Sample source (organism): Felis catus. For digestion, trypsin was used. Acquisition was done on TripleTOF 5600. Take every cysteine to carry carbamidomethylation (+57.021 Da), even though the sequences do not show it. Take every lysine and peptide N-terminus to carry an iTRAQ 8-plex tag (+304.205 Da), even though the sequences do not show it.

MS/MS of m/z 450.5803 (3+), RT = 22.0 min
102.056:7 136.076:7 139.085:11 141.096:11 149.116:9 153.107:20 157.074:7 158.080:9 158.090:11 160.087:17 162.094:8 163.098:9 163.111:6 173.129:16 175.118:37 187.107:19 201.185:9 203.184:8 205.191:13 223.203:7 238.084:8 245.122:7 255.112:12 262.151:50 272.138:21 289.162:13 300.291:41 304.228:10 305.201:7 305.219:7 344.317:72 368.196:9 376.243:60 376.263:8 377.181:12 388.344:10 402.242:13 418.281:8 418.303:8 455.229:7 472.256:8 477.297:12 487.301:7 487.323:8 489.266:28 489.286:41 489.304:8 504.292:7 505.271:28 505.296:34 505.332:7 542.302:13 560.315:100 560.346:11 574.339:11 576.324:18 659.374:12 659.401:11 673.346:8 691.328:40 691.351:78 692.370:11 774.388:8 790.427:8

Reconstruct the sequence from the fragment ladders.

Precursor record: m/z 450.5803 | charge 3+ | neutral mass 1348.719 Da.

Stepping through the y ions from the C-terminus, beginning from water plus a proton (19.018):
y1 175.118: +156.100 = R
y2 289.162: +114.044 = N
y3 402.242: +113.080 = L/I
y4 489.286: +87.044 = S
y5 560.315: +71.029 = A
y6 659.374: +99.059 = V
From the last y ion up to MH+: 690.35 = a gap that this step does not resolve

b fragments, read from the N-terminus, starting with one proton (1.007):
b1 376.243: +375.236 = A with the terminal +304.21
b2 505.296: +129.053 = E
b3 576.324: +71.028 = A
b4 691.351: +115.027 = D
b5 790.427: +99.076 = V

Match = AEADVASLNR, mass (calc.) = 1348.725 Da. Telling L from I takes more than these masses.

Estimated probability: 99%
Labelled peaks:
y(1)-NH3	158.09
y(1)	175.12
y(2)-NH3	272.14
y(2)	289.16
b(1)	376.24
y(3)	402.24
y(4)-NH3	472.26
a(2)	477.30
y(4)	489.29
b(2)	505.30
y(5)-H2O	542.30
y(5)	560.32
b(3)	576.32
y(6)	659.37
b(4)-H2O	673.35
b(4)	691.35
b(5)	790.43